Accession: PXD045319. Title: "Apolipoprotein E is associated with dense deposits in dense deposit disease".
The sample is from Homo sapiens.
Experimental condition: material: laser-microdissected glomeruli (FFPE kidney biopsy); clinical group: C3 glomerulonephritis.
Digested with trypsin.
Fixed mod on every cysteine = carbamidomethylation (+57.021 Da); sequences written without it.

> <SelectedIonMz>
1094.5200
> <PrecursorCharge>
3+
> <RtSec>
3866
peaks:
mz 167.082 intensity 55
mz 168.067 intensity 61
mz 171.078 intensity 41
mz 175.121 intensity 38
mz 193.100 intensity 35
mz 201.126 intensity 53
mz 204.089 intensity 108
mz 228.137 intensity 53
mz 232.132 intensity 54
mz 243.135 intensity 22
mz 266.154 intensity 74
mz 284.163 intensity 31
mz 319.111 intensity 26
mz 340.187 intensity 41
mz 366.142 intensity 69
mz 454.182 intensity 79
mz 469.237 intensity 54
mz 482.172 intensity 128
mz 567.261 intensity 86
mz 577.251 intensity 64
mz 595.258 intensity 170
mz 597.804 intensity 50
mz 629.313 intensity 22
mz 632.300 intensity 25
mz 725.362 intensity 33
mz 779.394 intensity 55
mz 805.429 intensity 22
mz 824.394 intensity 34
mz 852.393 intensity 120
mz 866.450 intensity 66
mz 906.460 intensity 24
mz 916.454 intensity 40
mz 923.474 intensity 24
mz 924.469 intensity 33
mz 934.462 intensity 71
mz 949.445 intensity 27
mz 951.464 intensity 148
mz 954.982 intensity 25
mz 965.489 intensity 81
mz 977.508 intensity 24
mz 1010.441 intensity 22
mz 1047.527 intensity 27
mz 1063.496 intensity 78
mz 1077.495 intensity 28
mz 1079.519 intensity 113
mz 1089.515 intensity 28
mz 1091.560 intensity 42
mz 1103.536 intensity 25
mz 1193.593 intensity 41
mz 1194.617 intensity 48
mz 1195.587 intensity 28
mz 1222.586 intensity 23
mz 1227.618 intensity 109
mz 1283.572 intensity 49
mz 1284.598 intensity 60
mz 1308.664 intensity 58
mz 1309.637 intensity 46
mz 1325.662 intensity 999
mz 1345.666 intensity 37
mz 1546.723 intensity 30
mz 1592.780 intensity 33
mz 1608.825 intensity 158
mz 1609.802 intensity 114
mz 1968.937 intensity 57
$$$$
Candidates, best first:
- TCGYIPELEYGYVQPSVPPYQHGVSVEVN (fairly high)
Modified residues: only the fixed ones
Chemical formula: C149H217N35O47S
Calculated mass: 3280.5387 Da
Precursor mass error: -0.2 ppm
Backbone bonds with an ion: 9 of 28
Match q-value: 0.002
Specificity: one end was not made by the enzyme
Order not shown by the fragments: T1-G3, P6-L8, Y10-G11, Y12-Q14, P15-V17, P18-E27, V28-N29
Marked peaks: {"VQ internal": 228.137, "y2": 232.132, "EL internal": 243.135, "PSV-H2O internal": 266.154, "PSV internal": 284.163, "b3": 319.111, "a4": 454.182, "PELE internal": 469.237, "b4": 482.172, "a5": 567.261, "b5-H2O": 577.251, "b5": 595.258, "y6-NH3": 629.313, "PELEY internal": 632.300, "b8": 934.462, "y9-NH3": 951.464, "b9": 1063.496, "y22-NH3++": 1222.586, "b11": 1283.572, "b23-H2O++": 1309.637, "y12": 1325.662, "y15": 1608.825}